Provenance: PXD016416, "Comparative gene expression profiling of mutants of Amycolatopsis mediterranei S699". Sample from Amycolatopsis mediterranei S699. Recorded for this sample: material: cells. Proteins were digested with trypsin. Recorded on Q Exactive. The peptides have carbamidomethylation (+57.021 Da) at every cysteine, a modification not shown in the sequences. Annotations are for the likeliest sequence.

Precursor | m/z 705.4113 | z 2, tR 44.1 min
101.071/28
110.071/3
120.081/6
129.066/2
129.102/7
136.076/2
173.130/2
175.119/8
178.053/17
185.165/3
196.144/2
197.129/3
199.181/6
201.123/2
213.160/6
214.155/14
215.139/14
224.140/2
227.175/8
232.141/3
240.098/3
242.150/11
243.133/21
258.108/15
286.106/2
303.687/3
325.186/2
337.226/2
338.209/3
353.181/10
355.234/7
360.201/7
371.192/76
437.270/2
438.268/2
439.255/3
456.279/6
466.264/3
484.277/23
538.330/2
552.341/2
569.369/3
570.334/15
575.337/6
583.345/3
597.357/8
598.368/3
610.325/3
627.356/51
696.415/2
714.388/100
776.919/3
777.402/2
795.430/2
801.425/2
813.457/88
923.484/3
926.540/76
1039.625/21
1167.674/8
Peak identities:
175.119,y1
232.141,y2
360.201,y4
570.334,y6
627.356,y7
714.388,y8
813.457,y9
926.540,y10
1039.625,y11
1167.674,y12
243.133,b2
371.192,b3
484.277,b4
597.357,b5
610.325,y7-NH3
575.337,y12-H2O++
353.181,b3-H2O
466.264,b4-H2O
215.139,a2
456.279,a4
569.369,a5
129.066,int. GA
185.165,int. LV-CO
199.181,int. IL-CO
213.160,int. LV
214.155,int. QI-CO
227.175,int. IL
240.098,int. EQ-H2O
242.150,int. QI
258.108,int. EQ
325.186,int. GPLG
355.234,int. QIL
101.071,imm. Q
Top hit: IEQILVSGPLGAGR
Confidence: confident, 99%
Elemental formula: C62H108N18O19
Calculated mass: 1408.8038 Da
Matched intensity: 88%
Bond coverage: 10 of 13
Source protein: S-adenosyl methyltransferase (RAM_29985, A0A9R0P193)
Position in protein: 213-226
Organism: Amycolatopsis mediterranei
Order taken from the database: I1-E2, P9-L10, G11-A12